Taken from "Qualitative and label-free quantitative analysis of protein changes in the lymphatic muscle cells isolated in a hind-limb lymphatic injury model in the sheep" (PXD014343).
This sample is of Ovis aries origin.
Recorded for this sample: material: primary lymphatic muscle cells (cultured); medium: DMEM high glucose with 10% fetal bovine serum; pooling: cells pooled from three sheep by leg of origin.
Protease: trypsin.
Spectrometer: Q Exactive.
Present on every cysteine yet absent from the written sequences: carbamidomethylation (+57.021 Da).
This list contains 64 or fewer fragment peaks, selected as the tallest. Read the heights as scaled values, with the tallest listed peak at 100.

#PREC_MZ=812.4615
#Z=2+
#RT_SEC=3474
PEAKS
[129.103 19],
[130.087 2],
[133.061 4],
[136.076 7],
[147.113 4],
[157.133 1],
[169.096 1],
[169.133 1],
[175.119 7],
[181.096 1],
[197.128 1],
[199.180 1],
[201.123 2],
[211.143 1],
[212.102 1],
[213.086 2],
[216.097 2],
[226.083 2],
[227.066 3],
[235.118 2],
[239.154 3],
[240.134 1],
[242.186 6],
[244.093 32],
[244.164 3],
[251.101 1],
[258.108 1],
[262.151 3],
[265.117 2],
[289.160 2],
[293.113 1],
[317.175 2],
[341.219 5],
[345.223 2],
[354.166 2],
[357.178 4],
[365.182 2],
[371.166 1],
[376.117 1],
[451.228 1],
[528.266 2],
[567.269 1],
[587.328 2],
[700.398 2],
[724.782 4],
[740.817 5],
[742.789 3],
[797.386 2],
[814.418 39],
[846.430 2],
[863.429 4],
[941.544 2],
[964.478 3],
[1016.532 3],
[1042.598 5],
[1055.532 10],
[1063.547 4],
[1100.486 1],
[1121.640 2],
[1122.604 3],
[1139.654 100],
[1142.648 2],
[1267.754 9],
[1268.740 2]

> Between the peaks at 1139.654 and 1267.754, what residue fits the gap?
That is a gap of 128.100, so it matches lysine (K) (residue mass 128.095).

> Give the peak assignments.
175.119 = y_1, 216.097 = a_2, 226.083 = b_2-18, 227.066 = b_2-17, 242.186 = internal-LK, 244.093 = b_2, 345.223 = y_3, 357.178 = b_3, 587.328 = y_5, 700.398 = y_6, 941.544 = y_8, 1042.598 = y_9, 1121.640 = y_10-18, 1139.654 = y_10, 1267.754 = y_11

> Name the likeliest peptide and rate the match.
  DQLKPTQLLQNVAR: 99%

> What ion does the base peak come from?
At m/z 1139.654 the ion is y_10, which denotes the last 10 residues (PTQLLQNVAR), charge 1+.

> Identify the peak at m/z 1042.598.
m/z 1042.598 = y_9; the last 9 residues (TQLLQNVAR), charge 1+.